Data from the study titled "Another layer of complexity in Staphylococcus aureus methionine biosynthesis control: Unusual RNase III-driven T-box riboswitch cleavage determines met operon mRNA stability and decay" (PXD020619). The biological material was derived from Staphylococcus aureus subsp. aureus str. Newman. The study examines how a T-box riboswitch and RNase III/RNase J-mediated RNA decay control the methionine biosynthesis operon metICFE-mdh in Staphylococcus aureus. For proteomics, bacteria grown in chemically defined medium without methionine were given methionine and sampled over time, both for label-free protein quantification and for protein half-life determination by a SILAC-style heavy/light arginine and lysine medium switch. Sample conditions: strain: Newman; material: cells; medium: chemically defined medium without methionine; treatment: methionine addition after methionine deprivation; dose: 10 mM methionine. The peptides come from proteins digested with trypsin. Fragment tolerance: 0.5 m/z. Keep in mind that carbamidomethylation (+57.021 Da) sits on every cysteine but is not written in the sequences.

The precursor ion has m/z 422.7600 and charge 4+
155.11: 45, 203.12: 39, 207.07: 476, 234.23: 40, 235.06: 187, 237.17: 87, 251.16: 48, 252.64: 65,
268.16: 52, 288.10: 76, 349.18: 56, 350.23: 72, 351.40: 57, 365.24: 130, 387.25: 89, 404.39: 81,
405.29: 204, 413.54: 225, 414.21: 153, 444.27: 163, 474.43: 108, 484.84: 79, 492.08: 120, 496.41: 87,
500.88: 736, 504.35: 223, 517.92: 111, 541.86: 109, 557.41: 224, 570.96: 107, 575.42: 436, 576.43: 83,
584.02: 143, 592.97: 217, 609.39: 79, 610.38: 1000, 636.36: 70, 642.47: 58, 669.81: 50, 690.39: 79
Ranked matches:
  HVITANK[Label:13C(6)15N(2)]DLLAVHLK[Label:13C(6)15N(2)] - confident, 99%
Molecular formula: C64[13C]12H130N18[15N]4O20
Theoretical neutral mass: 1687.0116 Da
Matched intensity: 68%
Backbone bonds with an ion: 11 of 14
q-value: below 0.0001
Protein's organism: Staphylococcus aureus
Neutral mass: 1687.011 Da
Residues whose order the peaks leave open: H1-V2, A5-N6, K7-D8
Labelled peaks:
155.11  y1
203.12  y3++
237.17  b2
251.16  y2-NH3
350.23  b3
405.29  y3
413.54  y11+++
444.27  b8++
474.43  b13+++
484.84  y13+++
500.88  b9++
504.35  y4
517.92  y14+++ or y9-H2O++
557.41  b10++ or y5-H2O
575.42  y5
576.43  y5 isotope
584.02  y10++ or b11-H2O++
592.97  b11++
610.38  y11-H2O++
636.36  b6
642.47  b12++
669.81  y12++